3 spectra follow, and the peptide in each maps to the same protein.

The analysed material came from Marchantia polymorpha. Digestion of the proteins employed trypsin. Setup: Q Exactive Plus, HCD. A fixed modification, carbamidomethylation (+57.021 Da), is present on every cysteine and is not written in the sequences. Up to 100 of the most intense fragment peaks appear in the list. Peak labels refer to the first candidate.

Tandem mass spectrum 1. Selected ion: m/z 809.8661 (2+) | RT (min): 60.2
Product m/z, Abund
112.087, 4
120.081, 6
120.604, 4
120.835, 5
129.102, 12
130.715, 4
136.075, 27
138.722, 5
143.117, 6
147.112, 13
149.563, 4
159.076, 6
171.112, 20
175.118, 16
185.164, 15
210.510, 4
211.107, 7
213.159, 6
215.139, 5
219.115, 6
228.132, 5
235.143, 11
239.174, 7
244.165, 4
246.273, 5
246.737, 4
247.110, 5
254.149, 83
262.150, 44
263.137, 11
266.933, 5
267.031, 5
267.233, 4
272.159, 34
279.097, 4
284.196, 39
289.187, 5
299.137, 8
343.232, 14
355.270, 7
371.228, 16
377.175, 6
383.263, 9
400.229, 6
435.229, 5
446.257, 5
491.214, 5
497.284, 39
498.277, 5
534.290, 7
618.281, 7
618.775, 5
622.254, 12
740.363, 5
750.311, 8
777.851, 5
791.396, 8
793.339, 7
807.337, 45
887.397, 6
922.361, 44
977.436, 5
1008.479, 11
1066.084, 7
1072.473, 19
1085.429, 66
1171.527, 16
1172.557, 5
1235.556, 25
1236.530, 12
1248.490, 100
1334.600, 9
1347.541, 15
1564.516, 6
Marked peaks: 112.087 immonium R-NH3; 136.075 immonium Y; 159.076 b2; 175.118 y1; 185.164 LV-CO internal; 213.159 LV internal; 215.139 TL internal; 235.143 VY-CO internal; 244.165 a3; 254.149 b3-H2O; 262.150 y2; 263.137 VY internal; 272.159 b3; 279.097 YD internal; 343.232 a4; 371.228 b4; 377.175 y3; 491.214 y4; 534.290 b5; 622.254 y5; 750.311 y6; 807.337 y7; 922.361 y8; 1085.429 y9; 1248.490 y10; 1347.541 y11
Top hit: GTLVYYDGQMNDSR (high, 99%)

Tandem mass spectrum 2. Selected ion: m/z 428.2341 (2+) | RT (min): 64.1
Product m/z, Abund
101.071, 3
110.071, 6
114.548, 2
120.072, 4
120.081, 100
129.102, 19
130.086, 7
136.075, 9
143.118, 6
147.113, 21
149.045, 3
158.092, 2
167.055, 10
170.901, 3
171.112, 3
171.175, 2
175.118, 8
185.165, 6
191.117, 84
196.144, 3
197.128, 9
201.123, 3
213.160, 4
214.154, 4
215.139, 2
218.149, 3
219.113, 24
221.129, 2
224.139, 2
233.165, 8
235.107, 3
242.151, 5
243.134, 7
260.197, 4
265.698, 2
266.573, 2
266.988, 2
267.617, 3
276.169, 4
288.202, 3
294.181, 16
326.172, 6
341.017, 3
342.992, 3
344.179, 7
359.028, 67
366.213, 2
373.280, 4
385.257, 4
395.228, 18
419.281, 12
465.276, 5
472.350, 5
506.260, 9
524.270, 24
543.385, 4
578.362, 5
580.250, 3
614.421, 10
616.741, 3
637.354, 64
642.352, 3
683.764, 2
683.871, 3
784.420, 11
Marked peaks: 120.081 immonium F; 129.102 y1-H2O; 130.086 y1-NH3; 147.113 y1; 191.117 a2; 215.139 LE-CO internal; 219.113 b2; 243.134 LE internal; 276.169 y2-H2O; 294.181 y2; 326.172 LET-H2O internal; 344.179 LET internal; 395.228 y3; 506.260 y4-H2O; 524.270 y4; 637.354 y5; 784.420 y6
Top hit: AFLETFK (high, 99%)
Likely co-fragmented peptide: QLAAVLLK, 2+, precursor 428.29. Ions: 242.151 b2; 260.197 y2; 373.280 y3; 472.350 y4; 543.385 y5; 614.421 y6

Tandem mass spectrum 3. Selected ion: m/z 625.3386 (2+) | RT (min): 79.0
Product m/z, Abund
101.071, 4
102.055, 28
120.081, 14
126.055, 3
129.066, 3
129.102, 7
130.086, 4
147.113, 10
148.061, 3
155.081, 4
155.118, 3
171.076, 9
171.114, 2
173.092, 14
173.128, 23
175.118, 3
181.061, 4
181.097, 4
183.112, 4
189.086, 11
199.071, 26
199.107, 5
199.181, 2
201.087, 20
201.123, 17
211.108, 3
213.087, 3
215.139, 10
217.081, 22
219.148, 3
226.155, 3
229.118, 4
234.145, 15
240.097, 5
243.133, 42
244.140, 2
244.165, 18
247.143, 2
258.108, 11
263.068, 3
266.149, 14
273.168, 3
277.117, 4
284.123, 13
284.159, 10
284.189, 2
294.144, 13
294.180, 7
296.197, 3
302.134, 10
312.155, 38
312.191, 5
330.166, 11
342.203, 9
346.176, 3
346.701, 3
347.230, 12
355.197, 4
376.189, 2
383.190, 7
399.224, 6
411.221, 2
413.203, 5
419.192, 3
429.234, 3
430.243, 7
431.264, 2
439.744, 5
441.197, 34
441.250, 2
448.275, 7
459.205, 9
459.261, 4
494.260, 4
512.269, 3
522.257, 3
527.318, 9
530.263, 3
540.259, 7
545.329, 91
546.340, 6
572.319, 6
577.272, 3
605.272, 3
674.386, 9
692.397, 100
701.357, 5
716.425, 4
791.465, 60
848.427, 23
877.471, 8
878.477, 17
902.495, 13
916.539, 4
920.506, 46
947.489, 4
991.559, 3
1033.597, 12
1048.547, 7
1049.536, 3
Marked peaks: 102.055 a1; 120.081 immonium F; 129.102 y1-H2O; 130.086 y1-NH3; 147.113 y1; 171.114 PT-CO internal; 173.128 SL-CO internal; 181.097 PT-H2O internal; 183.112 SL-H2O internal; 189.086 a2; 199.071 b2-H2O; 199.107 PT internal; 201.123 SL internal; 211.108 EV-H2O internal; 215.139 TL internal; 217.081 b2; 219.148 VF-CO internal; 229.118 EV internal; 234.145 y2; 243.133 LE internal; 247.143 VF internal; 273.168 y5^2; 294.180 PTL-H2O internal; 312.155 b3-H2O; 312.191 PTL internal; 330.166 b3; 342.203 LEV internal; 346.176 FPT internal; 346.701 y6^2; 347.230 y3; 399.224 PTLS internal; 429.234 SLEV internal; 441.197 b4-H2O; 448.275 y4; 459.205 b4; 459.261 FPTL internal; 527.318 y5-H2O; 545.329 y5; 674.386 y6-H2O; 692.397 y6; 791.465 y7; 902.495 y8-H2O; 920.506 y8; 1033.597 y9
Top hit: ESLEVFPTLSK (high, 99%)

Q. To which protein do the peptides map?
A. Glycerol-3-phosphate dehydrogenase (AXG93_3337s1090, A0A176W3Q3).

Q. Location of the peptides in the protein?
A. ESLEVFPTLSK (202-212), GTLVYYDGQMNDSR (222-235), AFLETFK (610-616).

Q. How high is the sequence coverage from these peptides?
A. Sequence coverage: 32/631 residues, 5%.